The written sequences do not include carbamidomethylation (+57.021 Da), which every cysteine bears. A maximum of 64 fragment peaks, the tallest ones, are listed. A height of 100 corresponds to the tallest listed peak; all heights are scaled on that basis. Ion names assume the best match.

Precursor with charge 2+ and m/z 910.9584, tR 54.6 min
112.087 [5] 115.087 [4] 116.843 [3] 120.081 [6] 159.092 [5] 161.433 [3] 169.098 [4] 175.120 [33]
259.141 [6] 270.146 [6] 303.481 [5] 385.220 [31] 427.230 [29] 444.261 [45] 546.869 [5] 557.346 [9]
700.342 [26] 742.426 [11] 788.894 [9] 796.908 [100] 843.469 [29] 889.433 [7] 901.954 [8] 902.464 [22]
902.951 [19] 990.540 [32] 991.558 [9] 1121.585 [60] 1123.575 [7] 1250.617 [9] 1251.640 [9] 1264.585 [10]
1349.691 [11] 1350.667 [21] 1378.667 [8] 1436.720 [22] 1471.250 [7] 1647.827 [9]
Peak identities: 175.120 y1, 444.261 y4, 557.346 y5, 742.426 y7, 843.469 y8, 990.540 y9, 1121.585 y10, 1250.617 y11, 1436.720 y12, 796.908 y13^2, 385.220 b3, 700.342 b5, 1264.585 b10, 259.141 y2-NH3, 427.230 y4-NH3, 901.954 precursor-H2O^2, 902.464 precursor-NH3^2, 169.098 internal-PA, 270.146 internal-PAT, 112.087 immonium R-NH3, 120.081 immonium F, 159.092 immonium W
What it could be:
1. LDRWEMFTGQLPATR | secure
Modified residues: none | Monoisotopic mass: 1819.9039 Da | Precursor error: -0.9 ppm | From protein: Archaemetzincin-1 (AMZ1, Q400G9) | Protein positions: 437-451 | Measured neutral mass: 1819.902 Da

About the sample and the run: Sampled organism(s): Homo sapiens. Ions fragmented via HCD.